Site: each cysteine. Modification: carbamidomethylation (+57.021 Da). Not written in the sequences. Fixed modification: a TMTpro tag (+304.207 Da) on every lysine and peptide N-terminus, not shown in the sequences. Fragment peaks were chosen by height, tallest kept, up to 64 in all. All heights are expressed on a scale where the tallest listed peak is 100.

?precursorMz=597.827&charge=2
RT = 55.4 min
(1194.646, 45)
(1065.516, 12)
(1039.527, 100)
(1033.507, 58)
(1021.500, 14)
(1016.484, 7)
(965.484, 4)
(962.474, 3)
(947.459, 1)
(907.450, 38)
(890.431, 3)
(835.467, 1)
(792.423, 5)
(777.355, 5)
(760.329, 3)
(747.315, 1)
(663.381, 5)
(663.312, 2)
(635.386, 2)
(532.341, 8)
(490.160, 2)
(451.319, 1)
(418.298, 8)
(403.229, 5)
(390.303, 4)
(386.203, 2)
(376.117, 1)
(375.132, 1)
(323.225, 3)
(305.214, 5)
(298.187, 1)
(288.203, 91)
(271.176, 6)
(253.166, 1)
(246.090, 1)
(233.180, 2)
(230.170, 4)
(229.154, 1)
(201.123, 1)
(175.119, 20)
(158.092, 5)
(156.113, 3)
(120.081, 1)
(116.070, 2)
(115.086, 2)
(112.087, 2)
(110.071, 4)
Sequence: INMEDLR [very strong, 99%]
Cleavages seen: 6 of 6
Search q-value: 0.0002
Source protein: Septin (Septin6, A0A8I6AA08)
Order taken from the database: none
What each peak is:
288.203 y2
1194.646 parent
907.450 b5
175.119 y1
418.298 b1
532.341 b2
271.176 y2-NH3
663.381 b3
792.423 b4
403.229 y3
777.355 y6
158.092 y1-NH3
305.214 whole tag
390.303 a1
760.329 y6-NH3
890.431 b5-NH3
490.160 int. NMED
112.087 R-NH3 immonium
635.386 a3
386.203 y3-NH3
663.312 y5
246.090 int. NM
375.132 int. NME
376.117 int. MED

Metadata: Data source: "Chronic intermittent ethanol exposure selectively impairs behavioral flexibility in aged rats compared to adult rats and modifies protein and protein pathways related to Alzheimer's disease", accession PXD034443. The biological material was derived from Rattus norvegicus. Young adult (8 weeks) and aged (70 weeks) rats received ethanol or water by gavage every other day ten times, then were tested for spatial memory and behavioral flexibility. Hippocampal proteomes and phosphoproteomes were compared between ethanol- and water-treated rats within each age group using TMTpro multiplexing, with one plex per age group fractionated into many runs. Recorded for this sample: material: hippocampus; time: young adult (8 weeks old at start); tmt mix: ethanol gavage and water gavage rats; fraction: 22. enzyme=trypsin. Acquisition instrument: Q Exactive HF.